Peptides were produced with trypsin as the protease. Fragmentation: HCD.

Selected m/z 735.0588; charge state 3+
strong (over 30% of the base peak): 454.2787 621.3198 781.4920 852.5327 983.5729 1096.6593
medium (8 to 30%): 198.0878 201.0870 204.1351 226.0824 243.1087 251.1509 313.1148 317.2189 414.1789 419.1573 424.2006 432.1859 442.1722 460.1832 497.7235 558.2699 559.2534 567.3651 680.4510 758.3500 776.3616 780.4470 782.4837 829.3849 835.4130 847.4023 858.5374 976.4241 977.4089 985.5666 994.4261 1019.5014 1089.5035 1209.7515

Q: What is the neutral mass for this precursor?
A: 2202.155 Da, which is the difference m/z − 1.00728 multiplied by 3.

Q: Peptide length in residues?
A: Its length is 20 residues.

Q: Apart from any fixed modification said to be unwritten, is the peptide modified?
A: Yes, specifically oxidation on M9.

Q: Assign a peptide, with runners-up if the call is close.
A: QNSFVAEAM[Oxidation]LLMATILHLGK - confident, 99%

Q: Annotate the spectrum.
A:
m/z 201.0870: internal-AE
m/z 204.1351: y2
m/z 226.0824: b2-NH3
m/z 243.1087: b2
m/z 251.1509: internal-LH
m/z 313.1148: b3-NH3
m/z 317.2189: y3
m/z 454.2787: y4
m/z 460.1832: b4-NH3
m/z 558.2699: b5-H2O
m/z 559.2534: b5-NH3
m/z 567.3651: y5
m/z 680.4510: y6
m/z 758.3500: b7-H2O
m/z 776.3616: b7
m/z 781.4920: y7
m/z 829.3849: b8-H2O
m/z 847.4023: b8
m/z 852.5327: y8
m/z 976.4241: b9-H2O
m/z 977.4089: b9-NH3
m/z 983.5729: y9
m/z 994.4261: b9
m/z 1089.5035: b10-H2O
m/z 1096.6593: y10
m/z 1209.7515: y11

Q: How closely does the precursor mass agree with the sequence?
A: The calculated m/z comes out at 735.0586, for an error of +0.2 ppm.

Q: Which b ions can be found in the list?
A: b2, b7, b8 and b9.